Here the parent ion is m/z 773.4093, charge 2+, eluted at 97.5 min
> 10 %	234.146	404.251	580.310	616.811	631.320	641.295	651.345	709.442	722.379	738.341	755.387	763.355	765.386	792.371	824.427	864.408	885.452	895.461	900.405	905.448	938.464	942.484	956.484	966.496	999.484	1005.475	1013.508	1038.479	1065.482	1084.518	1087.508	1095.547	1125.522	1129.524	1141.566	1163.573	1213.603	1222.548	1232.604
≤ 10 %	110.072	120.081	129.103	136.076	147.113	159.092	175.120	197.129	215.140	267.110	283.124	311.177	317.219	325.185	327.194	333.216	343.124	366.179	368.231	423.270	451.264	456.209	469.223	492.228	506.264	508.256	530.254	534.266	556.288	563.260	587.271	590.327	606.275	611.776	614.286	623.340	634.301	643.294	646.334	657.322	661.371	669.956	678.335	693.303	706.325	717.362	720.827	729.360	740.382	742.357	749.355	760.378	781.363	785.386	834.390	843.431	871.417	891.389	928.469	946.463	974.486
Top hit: LTVHEAAYAWAVSK (0.99)
Modifications: none
Elemental formula: C72H108N18O20
Monoisotopic mass: 1544.7987 Da
Matched intensity: 46%
Bonds covered: 12 of 13
Measured neutral mass: 1544.804 Da
Order taken from the database: L1-T2
Peak annotations:
Imm-H 110.072
y1-H2O 129.103
Imm-Y 136.076
y1 147.113
Imm-W 159.092
b2-H2O 197.129
b2 215.140
y2 234.146
int. HE 267.110
y3 333.216
int. VHE 366.179
y4 404.251
a4 423.270
b4 451.264
int. AYAW 492.228
b5 580.310
y5 590.327
y11++ 616.811
b6 651.345
y6 661.371
b7 722.379
y7 824.427
b8 885.452
y8 895.461
b9-H2O 938.464
b9 956.484
y9 966.496
y10 1095.547
b11 1213.603
y11 1232.604

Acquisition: Species listed for the study: Homo sapiens and Toxoplasma gondii RH. Peptides were produced with trypsin as the protease. Acquisition was done on Q Exactive HF.